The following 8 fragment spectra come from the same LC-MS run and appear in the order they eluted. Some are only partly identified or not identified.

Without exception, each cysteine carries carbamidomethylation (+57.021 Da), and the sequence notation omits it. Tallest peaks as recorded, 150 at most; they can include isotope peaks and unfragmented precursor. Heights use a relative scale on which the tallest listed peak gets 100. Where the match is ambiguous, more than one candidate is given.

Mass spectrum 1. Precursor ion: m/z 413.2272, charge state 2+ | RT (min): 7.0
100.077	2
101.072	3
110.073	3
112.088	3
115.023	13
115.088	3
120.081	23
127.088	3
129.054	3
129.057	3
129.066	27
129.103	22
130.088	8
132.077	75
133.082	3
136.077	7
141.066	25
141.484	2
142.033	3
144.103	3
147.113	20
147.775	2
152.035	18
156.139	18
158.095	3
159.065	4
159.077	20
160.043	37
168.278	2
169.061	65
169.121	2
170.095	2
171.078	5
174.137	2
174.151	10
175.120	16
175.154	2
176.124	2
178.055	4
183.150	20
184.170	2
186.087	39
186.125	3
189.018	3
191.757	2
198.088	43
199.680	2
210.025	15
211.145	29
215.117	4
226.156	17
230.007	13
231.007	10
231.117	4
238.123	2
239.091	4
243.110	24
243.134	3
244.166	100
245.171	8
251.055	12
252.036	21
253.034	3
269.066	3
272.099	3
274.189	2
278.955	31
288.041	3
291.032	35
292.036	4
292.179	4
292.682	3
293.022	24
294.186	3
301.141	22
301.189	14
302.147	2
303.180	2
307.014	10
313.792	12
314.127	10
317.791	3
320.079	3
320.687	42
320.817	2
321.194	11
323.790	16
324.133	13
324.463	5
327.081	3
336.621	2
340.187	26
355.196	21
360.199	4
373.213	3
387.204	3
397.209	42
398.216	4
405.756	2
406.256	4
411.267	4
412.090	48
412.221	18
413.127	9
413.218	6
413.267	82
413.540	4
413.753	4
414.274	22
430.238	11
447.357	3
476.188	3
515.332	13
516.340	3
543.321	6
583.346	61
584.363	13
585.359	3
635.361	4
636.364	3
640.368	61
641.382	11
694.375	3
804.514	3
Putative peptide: QGLPGPEK (confidence 0.50); or QGLPGEPK (confidence 0.20); or GQLPGPEK (confidence 0.20); or something else (confidence 0.10)
Two adjacent residues could be the other way round.
Annotated peaks under the best match: b2-NH3 = 169.06, y6 = 640.37, y6²⁺ = 320.69, b2 = 186.09, y1-H2O = 129.10, y3-H2O = 355.20, y1 = 147.11, y4-H2O = 412.22, y1-NH3 = 130.09, a2 = 158.10, a1 = 101.07

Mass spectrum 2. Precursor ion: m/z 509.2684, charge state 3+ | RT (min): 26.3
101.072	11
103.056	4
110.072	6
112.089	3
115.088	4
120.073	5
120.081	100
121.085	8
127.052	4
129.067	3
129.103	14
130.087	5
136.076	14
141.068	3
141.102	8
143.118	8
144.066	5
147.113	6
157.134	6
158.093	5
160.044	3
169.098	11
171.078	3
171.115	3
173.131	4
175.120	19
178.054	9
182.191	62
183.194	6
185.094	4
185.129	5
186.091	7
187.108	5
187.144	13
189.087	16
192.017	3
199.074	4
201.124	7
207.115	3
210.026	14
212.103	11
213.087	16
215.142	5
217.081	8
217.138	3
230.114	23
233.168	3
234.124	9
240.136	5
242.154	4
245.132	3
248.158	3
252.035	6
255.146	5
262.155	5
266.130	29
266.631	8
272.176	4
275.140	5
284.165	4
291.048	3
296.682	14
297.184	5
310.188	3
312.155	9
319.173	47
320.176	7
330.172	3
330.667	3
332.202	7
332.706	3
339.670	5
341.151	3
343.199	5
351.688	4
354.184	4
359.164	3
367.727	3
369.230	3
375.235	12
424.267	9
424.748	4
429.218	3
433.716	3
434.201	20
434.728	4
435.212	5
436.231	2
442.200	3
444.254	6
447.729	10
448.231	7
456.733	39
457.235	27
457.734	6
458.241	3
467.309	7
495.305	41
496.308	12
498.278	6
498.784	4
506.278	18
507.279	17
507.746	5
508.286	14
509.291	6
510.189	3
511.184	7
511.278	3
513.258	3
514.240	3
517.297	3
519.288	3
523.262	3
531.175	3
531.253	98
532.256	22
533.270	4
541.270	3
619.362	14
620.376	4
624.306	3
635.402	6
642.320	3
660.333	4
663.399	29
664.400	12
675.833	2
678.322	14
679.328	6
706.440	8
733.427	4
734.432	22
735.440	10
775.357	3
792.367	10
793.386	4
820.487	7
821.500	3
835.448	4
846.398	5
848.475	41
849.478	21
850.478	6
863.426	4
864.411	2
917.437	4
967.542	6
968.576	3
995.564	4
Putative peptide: RPAVAPAANFPDSGR (confidence 0.99)
Annotated peaks: imm(F) = 120.08, y5 = 531.25, y3 = 319.17, b9 = 848.48, b5 = 495.31, b7 = 663.40, y5²⁺ = 266.13, y14³⁺ = 457.24, y5 iso1 = 532.26, b8 = 734.43, b9 iso1 = 849.48, y4 = 434.20, y1 = 175.12, internal PD = 213.09, b6²⁺ = 296.68, y6 = 678.32, b5 iso1 = 496.31, b7 iso1 = 664.40, internal PA = 169.10, y7 = 792.37, b8 iso1 = 735.44, b4 = 424.27, y5²⁺ iso1 = 266.63, internal PA-CO = 141.10, a8 = 706.44, imm(F) iso1 = 121.09, b7²⁺ = 332.20, y3 iso1 = 320.18, a5 = 467.31, b9 iso2 = 850.48, y6 iso1 = 679.33, a7 = 635.40, b10²⁺ = 498.28, y1-NH3 = 158.09, internal APA = 240.14, b6²⁺ iso1 = 297.18, b10²⁺ iso1 = 498.78, internal PD-CO = 185.09, imm(R-NH3) = 112.09, b5²⁺ = 248.16, b7²⁺ iso1 = 332.71

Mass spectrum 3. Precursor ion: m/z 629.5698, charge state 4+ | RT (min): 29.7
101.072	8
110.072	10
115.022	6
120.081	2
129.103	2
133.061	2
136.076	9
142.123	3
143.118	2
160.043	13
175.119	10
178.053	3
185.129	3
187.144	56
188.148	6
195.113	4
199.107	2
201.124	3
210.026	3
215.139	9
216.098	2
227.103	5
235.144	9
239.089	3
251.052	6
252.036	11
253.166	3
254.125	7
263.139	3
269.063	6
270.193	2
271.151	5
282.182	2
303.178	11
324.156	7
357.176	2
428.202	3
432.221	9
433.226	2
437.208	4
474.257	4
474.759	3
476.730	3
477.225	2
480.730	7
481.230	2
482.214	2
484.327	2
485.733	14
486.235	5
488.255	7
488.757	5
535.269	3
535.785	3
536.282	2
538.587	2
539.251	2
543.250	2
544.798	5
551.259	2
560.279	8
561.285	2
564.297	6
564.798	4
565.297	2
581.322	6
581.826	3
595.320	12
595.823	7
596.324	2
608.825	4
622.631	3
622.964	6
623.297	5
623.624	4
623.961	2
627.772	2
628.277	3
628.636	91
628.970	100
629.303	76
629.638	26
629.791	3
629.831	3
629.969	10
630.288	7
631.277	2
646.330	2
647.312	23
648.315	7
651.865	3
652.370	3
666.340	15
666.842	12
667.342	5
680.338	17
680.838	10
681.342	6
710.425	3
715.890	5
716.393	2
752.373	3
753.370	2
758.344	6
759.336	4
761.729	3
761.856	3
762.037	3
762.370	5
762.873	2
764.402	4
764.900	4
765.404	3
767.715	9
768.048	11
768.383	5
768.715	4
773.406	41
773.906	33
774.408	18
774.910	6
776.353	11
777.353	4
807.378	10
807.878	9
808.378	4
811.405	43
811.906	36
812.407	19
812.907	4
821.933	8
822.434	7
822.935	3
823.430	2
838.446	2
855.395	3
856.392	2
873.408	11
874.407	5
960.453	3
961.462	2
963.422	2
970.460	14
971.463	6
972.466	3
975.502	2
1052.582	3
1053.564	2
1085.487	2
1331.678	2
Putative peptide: TILRPEVGEGHIQDPPESQEQR (confidence 0.99)
Annotated peaks: a2 = 187.14, b14²⁺ = 773.41, b14²⁺ iso1 = 773.91, y5 = 647.31, b14²⁺ iso2 = 774.41, y8²⁺ = 485.73, y8 = 970.46, b11²⁺ = 595.32, y7 = 873.41, y20³⁺ iso1 = 768.05, y6 = 776.35, y2 = 303.18, imm(H) = 110.07, y1 = 175.12, y3 = 432.22, y20³⁺ = 767.72, b2 = 215.14, b15²⁺ = 821.93, imm(Q) = 101.07, y4 = 560.28, y5 iso1 = 648.32, b11²⁺ iso1 = 595.82, b15²⁺ iso1 = 822.43, y5²⁺ = 324.16, y8 iso1 = 971.46, b14²⁺ iso3 = 774.91, a2 iso1 = 188.15, y6-H2O = 758.34, y20³⁺ iso2 = 768.38, b13²⁺ = 715.89, internal PE = 227.10, y7 iso1 = 874.41, y8²⁺ iso1 = 486.24, y7²⁺ = 437.21, y6 iso1 = 777.35, b14-NH3²⁺ = 764.90, y20³⁺ iso3 = 768.72, b14-H2O²⁺ = 764.40, internal PP = 195.11, b15²⁺ iso2 = 822.94, b12²⁺ = 651.87, b12²⁺ iso1 = 652.37, y7-H2O²⁺ = 428.20, b6 = 710.43, y8 iso2 = 972.47, y8-H2O²⁺ = 476.73, b10 = 1052.58, y7-H2O = 855.40, b14-NH3²⁺ iso1 = 765.40, b11²⁺ iso2 = 596.32, b13²⁺ iso1 = 716.39, internal SQ = 216.10, y8-NH3²⁺ = 477.23, y9²⁺ = 543.25, y4 iso1 = 561.29, y7-H2O iso1 = 856.39, internal PE-CO = 199.11, b15²⁺ iso3 = 823.43, y3 iso1 = 433.23, y9 = 1085.49, internal LR = 270.19, internal IQD = 357.18, b4 = 484.33

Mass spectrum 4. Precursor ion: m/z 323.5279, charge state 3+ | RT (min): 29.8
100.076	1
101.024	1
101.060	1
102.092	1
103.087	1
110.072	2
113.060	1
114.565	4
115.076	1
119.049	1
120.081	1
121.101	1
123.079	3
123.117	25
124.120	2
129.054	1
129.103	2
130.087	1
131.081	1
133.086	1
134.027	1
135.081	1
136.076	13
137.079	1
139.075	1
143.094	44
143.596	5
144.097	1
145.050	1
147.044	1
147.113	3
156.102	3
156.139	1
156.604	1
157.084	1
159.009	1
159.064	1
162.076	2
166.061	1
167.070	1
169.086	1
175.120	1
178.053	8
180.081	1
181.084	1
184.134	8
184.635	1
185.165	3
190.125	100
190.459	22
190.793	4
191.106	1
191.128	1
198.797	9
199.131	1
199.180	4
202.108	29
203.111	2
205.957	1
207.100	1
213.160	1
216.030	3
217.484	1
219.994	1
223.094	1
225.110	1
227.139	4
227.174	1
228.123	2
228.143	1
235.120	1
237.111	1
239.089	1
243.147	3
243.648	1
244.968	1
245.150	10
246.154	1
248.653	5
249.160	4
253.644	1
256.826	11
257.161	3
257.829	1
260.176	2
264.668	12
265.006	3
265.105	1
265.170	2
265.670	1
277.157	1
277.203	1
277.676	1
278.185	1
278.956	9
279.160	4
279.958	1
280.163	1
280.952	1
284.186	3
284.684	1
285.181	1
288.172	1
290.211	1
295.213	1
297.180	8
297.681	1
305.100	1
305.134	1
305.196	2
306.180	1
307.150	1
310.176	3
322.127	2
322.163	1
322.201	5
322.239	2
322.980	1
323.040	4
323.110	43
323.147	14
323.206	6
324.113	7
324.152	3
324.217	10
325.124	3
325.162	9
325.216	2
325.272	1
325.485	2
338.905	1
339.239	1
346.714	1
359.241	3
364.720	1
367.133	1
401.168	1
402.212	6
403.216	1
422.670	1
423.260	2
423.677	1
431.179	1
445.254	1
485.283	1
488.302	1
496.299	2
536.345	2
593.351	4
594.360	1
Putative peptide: YIVPHLAR (confidence 0.90)
Annotated peaks: imm(Y) = 136.08, y5²⁺ = 297.18, y4²⁺ = 248.65, y5 = 593.35, a2 = 249.16, y3 = 359.24, imm(H) = 110.07, y4 = 496.30, y1 = 175.12, y5²⁺ iso1 = 297.68, y6²⁺ = 346.71, imm(Y) iso1 = 137.08, y5 iso1 = 594.36, b2 = 277.16

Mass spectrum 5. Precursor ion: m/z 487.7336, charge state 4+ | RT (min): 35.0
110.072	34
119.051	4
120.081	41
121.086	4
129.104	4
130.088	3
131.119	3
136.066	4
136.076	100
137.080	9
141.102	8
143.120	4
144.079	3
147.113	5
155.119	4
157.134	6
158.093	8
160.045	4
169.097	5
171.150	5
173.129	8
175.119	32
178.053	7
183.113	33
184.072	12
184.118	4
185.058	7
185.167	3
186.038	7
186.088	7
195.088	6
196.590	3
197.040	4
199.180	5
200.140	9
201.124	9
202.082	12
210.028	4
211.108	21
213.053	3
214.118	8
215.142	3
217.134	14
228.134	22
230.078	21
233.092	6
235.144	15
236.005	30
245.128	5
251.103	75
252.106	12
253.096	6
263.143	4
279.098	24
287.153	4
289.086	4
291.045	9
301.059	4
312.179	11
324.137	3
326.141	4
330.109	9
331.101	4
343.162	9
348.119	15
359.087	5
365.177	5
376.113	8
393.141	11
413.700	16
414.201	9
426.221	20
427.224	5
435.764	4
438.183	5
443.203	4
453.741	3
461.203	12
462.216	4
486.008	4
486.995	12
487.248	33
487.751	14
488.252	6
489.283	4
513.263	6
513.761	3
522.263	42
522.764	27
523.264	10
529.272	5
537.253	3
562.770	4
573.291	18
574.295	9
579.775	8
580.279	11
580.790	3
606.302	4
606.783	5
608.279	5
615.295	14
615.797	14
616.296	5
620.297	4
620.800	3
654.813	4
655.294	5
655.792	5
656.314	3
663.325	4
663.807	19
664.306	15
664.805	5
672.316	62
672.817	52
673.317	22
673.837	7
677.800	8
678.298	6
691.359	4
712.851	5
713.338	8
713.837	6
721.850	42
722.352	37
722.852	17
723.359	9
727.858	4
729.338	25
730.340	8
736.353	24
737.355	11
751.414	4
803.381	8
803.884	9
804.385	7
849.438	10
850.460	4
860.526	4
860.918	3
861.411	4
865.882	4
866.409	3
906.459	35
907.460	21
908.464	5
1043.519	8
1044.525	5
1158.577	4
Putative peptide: LNDYVNADHGLYFNHR (confidence 0.99)
Annotated peaks: imm(Y) = 136.08, internal DY-CO = 251.10, y11²⁺ = 672.32, y11²⁺ iso1 = 672.82, y8²⁺ = 522.26, y12²⁺ = 721.85, imm(F) = 120.08, y12²⁺ iso1 = 722.35, y7 = 906.46, imm(H) = 110.07, y1 = 175.12, y8²⁺ iso1 = 522.76, y5 = 736.35, internal DY = 279.10, y11²⁺ iso2 = 673.32, b2 = 228.13, b2-NH3 = 211.11, internal ND = 230.08, y7 iso1 = 907.46, y3 = 426.22, y11-NH3²⁺ = 663.81, y4 = 573.29, y12²⁺ iso2 = 722.85, y11-NH3²⁺ iso1 = 664.31, y10²⁺ iso1 = 615.80, y10²⁺ = 615.30, internal ND-CO = 202.08, internal DY-CO iso1 = 252.11, y5 iso1 = 737.36, y2 = 312.18, internal NDY = 393.14, y9²⁺ iso1 = 580.28, y8²⁺ iso2 = 523.26, y6 = 849.44, imm(Y) iso1 = 137.08, y12²⁺ iso3 = 723.36, y13²⁺ iso1 = 803.88, a2 = 200.14, b3 = 343.16, y4 iso1 = 574.30, y8 = 1043.52, y9²⁺ = 579.78, internal VN = 214.12, y13²⁺ = 803.38, y12-NH3²⁺ = 713.34, y1-NH3 = 158.09, y13²⁺ iso2 = 804.39, internal NA = 186.09, y12-NH3²⁺ iso1 = 713.84, internal HG = 195.09, y7 iso2 = 908.46, y10²⁺ iso2 = 616.30, y8 iso1 = 1044.53, y11-NH3²⁺ iso2 = 664.81, y12-H2O²⁺ = 712.85, y3 iso1 = 427.22, b11²⁺ = 606.78, imm(F) iso1 = 121.09

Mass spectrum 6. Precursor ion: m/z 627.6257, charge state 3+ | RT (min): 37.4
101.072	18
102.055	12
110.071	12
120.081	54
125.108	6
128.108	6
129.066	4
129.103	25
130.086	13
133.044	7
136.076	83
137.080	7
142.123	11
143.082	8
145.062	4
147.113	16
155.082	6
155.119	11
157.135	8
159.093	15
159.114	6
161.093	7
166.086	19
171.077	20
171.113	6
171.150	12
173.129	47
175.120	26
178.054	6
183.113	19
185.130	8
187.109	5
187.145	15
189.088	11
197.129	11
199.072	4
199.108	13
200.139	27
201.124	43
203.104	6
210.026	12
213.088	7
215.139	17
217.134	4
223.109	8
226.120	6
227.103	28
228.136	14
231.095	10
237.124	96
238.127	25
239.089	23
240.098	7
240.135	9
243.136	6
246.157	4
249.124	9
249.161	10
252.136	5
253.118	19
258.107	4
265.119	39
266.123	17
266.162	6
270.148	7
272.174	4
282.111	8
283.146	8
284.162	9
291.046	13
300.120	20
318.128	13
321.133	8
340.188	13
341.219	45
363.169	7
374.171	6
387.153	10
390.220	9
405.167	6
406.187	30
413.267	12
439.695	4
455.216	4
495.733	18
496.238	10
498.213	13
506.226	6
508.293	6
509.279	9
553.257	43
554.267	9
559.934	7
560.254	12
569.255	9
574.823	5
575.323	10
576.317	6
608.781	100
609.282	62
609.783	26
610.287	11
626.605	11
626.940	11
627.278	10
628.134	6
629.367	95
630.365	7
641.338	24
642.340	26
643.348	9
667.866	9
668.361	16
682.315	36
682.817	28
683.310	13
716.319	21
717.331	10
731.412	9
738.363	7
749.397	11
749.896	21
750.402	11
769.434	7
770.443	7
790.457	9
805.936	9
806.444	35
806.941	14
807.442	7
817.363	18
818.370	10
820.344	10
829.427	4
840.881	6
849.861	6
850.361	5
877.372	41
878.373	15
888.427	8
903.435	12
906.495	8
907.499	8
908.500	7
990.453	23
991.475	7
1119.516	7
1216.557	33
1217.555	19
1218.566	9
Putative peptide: LSSTEFPELGGGHAYCR (confidence 0.99)
Annotated peaks: y11²⁺ = 608.78, imm(Y) = 136.08, y11²⁺ iso1 = 609.28, imm(F) = 120.08, a2 = 173.13, b2 = 201.12, y8 = 877.37, y12²⁺ = 682.32, y11 = 1216.56, y12²⁺ iso1 = 682.82, y11²⁺ iso2 = 609.78, y1 = 175.12, y9 = 990.45, internal STE-H2O = 300.12, b2-H2O = 183.11, y11 iso1 = 1217.56, y9²⁺ = 495.73, internal GHA = 266.12, y8 iso1 = 878.37, internal LGG = 228.14, internal PEL = 340.19, y3 = 498.21, internal STE = 318.13, imm(E) = 102.06, y10²⁺ = 560.25, imm(H) = 110.07, y11²⁺ iso3 = 610.29, y9²⁺ iso1 = 496.24, y11 iso2 = 1218.57, y4 = 569.26, imm(Y) iso1 = 137.08, b3-H2O = 270.15, imm(C(cam)) = 133.04, internal EFP = 374.17, y15²⁺ = 840.88

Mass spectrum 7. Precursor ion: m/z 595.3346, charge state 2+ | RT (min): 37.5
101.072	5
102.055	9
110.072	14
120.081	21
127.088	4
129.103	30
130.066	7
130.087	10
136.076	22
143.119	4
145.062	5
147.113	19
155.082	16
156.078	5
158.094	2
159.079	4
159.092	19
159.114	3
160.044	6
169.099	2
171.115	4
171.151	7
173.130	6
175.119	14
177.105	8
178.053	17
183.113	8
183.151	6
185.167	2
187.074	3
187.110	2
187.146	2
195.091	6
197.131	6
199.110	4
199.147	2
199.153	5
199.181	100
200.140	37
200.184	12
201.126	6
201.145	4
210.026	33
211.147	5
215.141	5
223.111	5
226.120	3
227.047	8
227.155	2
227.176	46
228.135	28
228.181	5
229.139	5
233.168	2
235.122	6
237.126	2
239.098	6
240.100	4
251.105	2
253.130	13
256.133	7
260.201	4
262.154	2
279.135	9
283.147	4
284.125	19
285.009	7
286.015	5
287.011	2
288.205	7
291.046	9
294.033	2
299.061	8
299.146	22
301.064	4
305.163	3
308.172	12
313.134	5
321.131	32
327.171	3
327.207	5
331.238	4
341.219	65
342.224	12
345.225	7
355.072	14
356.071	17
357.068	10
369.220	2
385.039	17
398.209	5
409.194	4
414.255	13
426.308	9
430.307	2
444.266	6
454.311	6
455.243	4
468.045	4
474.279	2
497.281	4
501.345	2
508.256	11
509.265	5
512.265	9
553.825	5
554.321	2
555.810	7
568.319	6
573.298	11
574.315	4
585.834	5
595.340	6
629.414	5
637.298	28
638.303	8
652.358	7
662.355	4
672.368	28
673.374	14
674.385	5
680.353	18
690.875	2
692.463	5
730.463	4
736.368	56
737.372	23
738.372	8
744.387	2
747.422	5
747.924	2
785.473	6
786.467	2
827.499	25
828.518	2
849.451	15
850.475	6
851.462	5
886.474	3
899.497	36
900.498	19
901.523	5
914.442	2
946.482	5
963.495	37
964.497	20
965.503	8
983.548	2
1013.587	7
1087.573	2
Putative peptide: IINIVEVM(+15.99)SR (confidence 0.99)
Annotated peaks: a2 = 199.18, b3 = 341.22, y6 = 736.37, b2 = 227.18, y8 = 963.50, y8-CH4SO = 899.50, y5 = 637.30, y6-CH4SO = 672.37, y6 iso1 = 737.37, y8 iso1 = 964.50, y8-CH4SO iso1 = 900.50, y7 = 849.45, y6-CH4SO iso1 = 673.37, y1 = 175.12, a2 iso1 = 200.18, b3 iso1 = 342.22, y5-CH4SO = 573.30, y4 = 508.26, imm(E) = 102.06, y6 iso2 = 738.37, y8 iso2 = 965.50, y5 iso1 = 638.30, b2 iso1 = 228.18, y1-NH3 = 158.09, y2 = 262.15

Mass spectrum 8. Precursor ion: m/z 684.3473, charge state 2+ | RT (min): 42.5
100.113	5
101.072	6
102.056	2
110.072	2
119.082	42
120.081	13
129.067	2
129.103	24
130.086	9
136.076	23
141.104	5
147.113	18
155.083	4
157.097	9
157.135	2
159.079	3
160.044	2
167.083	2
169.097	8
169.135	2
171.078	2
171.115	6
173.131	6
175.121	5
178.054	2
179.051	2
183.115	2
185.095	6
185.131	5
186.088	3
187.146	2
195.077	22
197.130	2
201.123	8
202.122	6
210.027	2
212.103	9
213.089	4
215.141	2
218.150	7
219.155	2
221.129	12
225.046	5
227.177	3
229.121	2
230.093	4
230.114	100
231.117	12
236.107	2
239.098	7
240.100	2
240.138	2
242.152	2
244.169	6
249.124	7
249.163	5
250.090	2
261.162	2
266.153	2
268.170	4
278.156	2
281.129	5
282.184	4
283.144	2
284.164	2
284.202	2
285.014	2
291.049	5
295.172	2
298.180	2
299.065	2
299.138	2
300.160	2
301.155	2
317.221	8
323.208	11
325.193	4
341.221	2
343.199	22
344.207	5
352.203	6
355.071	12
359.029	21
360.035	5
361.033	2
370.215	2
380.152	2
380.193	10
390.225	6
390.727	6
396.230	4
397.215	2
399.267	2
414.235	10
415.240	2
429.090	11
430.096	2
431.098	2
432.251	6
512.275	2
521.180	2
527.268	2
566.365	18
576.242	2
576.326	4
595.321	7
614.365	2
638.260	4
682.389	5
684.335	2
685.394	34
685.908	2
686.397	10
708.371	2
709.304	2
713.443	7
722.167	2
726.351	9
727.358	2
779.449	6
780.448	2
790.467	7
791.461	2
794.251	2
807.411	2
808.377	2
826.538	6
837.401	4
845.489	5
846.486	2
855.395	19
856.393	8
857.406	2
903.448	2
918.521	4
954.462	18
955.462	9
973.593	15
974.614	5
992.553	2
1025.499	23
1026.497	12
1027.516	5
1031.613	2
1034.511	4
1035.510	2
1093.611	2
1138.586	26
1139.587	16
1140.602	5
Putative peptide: TQLAVEMYDVAK (confidence 0.99)
Annotated peaks: b2 = 230.11, y10 = 1138.59, y1-H2O = 129.10, imm(Y) = 136.08, y9 = 1025.50, b3 = 343.20, y7 = 855.40, y1 = 147.11, y8 = 954.46, y10 iso1 = 1139.59, b2 iso1 = 231.12, y9 iso1 = 1026.50, b4 = 414.24, y6 = 726.35, y1-NH3 = 130.09, b2-H2O = 212.10, y8 iso1 = 955.46, y3 = 317.22, y2-NH3 = 201.12, y7 iso1 = 856.39, y2 = 218.15, imm(Q) = 101.07, internal AV = 171.12, a2 = 202.12, b2-NH3 = 213.09, imm(E) = 102.06, b4 iso1 = 415.24, internal QL = 242.15, y6 iso1 = 727.36, y2 iso1 = 219.16

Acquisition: Sample origin: Mus musculus. The sample: extract: Ror2 immunoprecipitation; treatment: vehicle; method: nanoLC-MS/MS, Q Exactive, data-dependent HCD. The protease used was trypsin.